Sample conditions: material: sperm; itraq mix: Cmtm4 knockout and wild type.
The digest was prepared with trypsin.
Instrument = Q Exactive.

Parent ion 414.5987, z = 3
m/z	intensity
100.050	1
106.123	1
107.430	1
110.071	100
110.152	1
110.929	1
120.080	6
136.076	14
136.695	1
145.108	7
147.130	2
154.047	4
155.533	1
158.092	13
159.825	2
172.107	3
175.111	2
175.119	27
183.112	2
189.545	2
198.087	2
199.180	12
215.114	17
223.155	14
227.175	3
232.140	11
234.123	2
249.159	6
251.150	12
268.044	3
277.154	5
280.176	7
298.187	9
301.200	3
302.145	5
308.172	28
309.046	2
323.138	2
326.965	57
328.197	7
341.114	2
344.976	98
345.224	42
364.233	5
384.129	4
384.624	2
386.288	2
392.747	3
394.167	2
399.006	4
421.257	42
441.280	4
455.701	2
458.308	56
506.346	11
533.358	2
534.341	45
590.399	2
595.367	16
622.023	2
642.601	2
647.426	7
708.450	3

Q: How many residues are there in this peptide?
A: Residue count: 9.

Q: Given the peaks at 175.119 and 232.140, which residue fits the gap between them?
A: The gap is 57.021, which matches glycine (G), residue mass 57.021.

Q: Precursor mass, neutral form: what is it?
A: In daltons, 1240.774, from (m/z − 1.00728) × 3.

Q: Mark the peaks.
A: y1 +R at 175.119; y2 +G at 232.140; y3 +L at 345.224; y4 +L at 458.308; y5 +H at 595.367; y5++ at 298.187; y6 +L at 708.450; b1 +(itraq4)-Y at 308.172; b2 +L at 421.257; b3 +L at 534.341; b4 +L at 647.426; b5++ +H at 392.747; y1-NH3 at 158.092; y2-NH3 at 215.114; y3-NH3 at 328.197; y4-NH3 at 441.280; a1 at 280.176; a3 at 506.346; int LL-CO at 199.180; int LH-CO at 223.155; int LL at 227.175; int LH at 251.150; int LLH at 364.233; Imm-H at 110.071; Imm-Y at 136.076; cleaved tag at 145.108

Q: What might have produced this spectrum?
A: {"(itraq4)-YLLLHLLGR": "confident"}

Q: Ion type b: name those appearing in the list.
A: b1, b2, b3, b4 and b5.